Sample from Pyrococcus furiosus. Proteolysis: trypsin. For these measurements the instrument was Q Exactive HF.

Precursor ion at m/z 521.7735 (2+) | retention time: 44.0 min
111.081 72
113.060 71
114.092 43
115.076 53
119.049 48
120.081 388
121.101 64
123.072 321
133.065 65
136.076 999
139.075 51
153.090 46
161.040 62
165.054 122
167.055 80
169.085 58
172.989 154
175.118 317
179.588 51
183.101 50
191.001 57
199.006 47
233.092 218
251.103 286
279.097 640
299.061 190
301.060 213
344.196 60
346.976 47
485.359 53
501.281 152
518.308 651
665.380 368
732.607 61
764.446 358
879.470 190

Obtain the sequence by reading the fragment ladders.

Precursor record: m/z 521.7735 | charge 2+ | neutral mass 1041.532 Da.

y ions, from the C-terminus, starting at water plus a proton (19.018):
y1 175.118: +156.100 = R
y 518.308: +343.190 = a gap, left open
y 665.380: +147.072 = F
y 764.446: +99.066 = V
y 879.470: +115.024 = D
Subtracting the last y ion from MH+: 163.07 = Y

What the steps support is YDVF<343.190>R; they leave the rest open.

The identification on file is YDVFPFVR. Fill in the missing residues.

343.190 = PFV (calculated 343.190)
The whole peptide comes to 1041.528 Da, against 1041.532 measured.

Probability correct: 0.99
Assignments: imm. F 120.08; imm. Y 136.08; y1 175.12; a2 251.10; b2 279.10; int VFP 344.20; y4-NH3 501.28; y4 518.31; y5 665.38; y6 764.45; y7 879.47